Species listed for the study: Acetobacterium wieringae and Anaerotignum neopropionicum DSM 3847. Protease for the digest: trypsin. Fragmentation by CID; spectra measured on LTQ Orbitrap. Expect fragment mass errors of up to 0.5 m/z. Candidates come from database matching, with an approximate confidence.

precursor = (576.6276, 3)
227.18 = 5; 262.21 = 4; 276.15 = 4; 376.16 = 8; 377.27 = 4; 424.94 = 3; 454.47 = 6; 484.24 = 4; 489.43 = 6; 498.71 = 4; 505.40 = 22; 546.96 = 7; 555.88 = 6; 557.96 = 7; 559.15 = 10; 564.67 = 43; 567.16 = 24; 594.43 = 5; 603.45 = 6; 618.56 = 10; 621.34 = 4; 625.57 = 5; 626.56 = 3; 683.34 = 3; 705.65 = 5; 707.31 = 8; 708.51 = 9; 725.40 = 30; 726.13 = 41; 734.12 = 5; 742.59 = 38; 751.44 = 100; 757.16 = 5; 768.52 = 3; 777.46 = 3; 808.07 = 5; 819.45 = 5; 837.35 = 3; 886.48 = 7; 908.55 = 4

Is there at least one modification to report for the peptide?
Reportable modification: yes; carbamidomethylation on C4 and carbamidomethylation on C13.

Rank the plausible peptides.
{"IITC[Carbamidomethyl]HLGNGGSIC[Carbamidomethyl]AVR": 0.99}

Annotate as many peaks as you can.
227.18 → b2
505.40 → y4
555.88 → b11²⁺
618.56 → y5
625.57 → b5
705.65 → y6
742.59 → y14-H2O²⁺
751.44 → y14²⁺
808.07 → y15²⁺
819.45 → y8

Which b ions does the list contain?
b2, b5 and b11.

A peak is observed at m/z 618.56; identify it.
What appears at m/z 618.56 is y5, namely the last 5 residues (ICAVR), charge 1+.

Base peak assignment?
mz=751.44; ion=y14²⁺; description=the last 14 residues (TCHLGNGGSICAVR), charge 2+